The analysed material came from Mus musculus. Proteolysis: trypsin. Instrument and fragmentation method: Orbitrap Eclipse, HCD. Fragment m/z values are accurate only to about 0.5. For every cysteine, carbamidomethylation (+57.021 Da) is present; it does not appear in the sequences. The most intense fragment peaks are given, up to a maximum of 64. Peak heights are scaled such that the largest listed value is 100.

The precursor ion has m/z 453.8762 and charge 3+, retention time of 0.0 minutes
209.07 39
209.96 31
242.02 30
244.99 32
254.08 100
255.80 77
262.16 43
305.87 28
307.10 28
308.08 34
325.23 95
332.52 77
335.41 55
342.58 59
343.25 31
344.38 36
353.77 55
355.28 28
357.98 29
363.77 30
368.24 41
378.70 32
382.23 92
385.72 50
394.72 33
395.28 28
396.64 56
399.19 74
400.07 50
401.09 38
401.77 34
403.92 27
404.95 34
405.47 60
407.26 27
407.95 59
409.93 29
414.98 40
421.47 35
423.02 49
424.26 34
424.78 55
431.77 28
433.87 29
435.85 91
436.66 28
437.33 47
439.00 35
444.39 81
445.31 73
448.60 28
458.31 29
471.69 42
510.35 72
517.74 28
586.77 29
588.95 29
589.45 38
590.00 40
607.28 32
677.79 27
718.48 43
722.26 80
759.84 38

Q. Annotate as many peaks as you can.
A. 262.16 [y2]; 607.28 [y5]; 722.26 [y6]; 254.08 [b2]; 325.23 [b3]; 382.23 [b4]; 510.35 [b5]; 255.80 [b5(2+)]; 307.10 [b3-H2O]

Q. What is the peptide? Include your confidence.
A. RPAGQQDEDTDK (near certain)

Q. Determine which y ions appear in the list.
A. y2, y5 and y6.

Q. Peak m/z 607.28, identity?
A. It is y5 at m/z 607.28: the last 5 residues (EDTDK), charge 1+.

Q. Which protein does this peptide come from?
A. V-type proton ATPase subunit a (Tcirg1, Q91W06), residues 669 to 680.

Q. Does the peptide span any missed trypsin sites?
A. No.